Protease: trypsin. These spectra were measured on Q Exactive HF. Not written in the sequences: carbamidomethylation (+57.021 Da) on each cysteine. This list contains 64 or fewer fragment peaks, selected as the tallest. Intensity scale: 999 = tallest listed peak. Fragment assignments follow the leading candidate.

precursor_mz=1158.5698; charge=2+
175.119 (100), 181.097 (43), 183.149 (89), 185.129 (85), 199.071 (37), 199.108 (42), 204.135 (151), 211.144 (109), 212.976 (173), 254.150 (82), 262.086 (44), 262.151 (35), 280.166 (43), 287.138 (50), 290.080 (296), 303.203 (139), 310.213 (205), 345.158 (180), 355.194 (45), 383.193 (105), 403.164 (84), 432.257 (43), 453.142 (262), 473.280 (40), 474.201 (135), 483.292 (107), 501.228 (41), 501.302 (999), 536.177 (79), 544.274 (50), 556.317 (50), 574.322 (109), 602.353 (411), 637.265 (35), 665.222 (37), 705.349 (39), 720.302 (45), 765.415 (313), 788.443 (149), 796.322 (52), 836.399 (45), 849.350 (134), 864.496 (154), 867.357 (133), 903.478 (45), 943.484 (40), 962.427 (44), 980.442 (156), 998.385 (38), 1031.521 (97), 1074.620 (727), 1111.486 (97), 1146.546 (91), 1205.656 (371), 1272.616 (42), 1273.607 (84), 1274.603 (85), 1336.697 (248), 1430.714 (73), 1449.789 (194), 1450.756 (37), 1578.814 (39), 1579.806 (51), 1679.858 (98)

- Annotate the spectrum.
  181.097 (int TP-H2O) | 183.149 (int PI-CO) | 185.129 (b2) | 199.108 (int TP) | 204.135 (y2) | 211.144 (int PI) | 262.086 (int CE-CO) | 290.080 (int CE) | 303.203 (y3) | 310.213 (int PIV) | 345.158 (b3) | 403.164 (int LCE) | 453.142 (int CEY) | 474.201 (b4) | 483.292 (y5-H2O) | 501.302 (y5) | 574.322 (int PIVYT) | 602.353 (y6) | 637.265 (b5) | 720.302 (b6-H2O) | 765.415 (y7) | 849.350 (b7-H2O) | 867.357 (b7) | 962.427 (b8-H2O) | 980.442 (b8) | 1074.620 (y10) | 1111.486 (b9) | 1205.656 (y11) | 1336.697 (y12) | 1449.789 (y13) | 1578.814 (y14) | 1579.806 (y14+i) | 1679.858 (y15)

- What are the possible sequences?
  ALCEYTELMMPIVYTPTVGK (confidence 0.99)

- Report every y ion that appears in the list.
  y2, y3, y5, y6, y7, y10, y11, y12, y13, y14 and y15.

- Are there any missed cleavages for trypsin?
  None were missed.